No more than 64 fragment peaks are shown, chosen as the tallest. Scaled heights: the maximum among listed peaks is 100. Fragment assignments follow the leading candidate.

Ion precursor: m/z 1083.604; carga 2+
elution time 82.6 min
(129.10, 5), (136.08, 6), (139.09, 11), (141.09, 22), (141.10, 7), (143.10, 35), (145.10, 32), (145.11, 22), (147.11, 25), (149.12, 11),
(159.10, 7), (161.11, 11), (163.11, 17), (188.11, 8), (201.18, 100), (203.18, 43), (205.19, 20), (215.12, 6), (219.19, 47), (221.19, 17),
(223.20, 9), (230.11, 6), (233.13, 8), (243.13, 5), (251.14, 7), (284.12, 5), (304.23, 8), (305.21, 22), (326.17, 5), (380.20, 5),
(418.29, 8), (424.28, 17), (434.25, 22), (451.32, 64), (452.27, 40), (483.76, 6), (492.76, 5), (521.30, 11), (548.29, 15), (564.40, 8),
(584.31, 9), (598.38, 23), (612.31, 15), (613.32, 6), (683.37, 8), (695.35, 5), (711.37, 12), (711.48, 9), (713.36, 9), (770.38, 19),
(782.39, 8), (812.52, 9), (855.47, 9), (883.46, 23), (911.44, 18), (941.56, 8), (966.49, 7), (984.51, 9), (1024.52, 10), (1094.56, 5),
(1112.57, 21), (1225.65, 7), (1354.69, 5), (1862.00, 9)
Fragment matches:
- y1 +K[iTRAQ8plex], 451.32
- y2 +F, 598.38
- y4 +TL, 812.52
- y5 +E, 941.56
- b2 +[iTRAQ8plex]-FC[Carbamidomethyl], 612.31
- b3 +T, 713.36
- b4 +G, 770.38
- b5 +L, 883.46
- b6 +T, 984.51
- b7 +Q, 1112.57
- b8 +I, 1225.65
- b9 +E, 1354.69
- b3-H2O, 695.35
- b6-H2O, 966.49
- b7-H2O, 1094.56
- a1, 424.28
- a2, 584.31
- a5, 855.47
- whole tag, 305.21
ID: [iTRAQ8plex]-FC[Carbamidomethyl]TGLTQIETLFK[iTRAQ8plex] [confident]
Elemental formula: C85[13C]14H160N22[15N]2O27S
Theoretical neutral mass: 2165.2016 Da
Explained intensity: 29%
Residues the ladder does not order: F1-C2, T10-L11

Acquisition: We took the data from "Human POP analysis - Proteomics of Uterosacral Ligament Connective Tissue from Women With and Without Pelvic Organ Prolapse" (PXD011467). Taxon: Homo sapiens. Recorded for this sample: material: uterosacral ligament connective tissue. Proteins were cut into peptides with trypsin. The mass spectrometer used for acquisition was Q Exactive.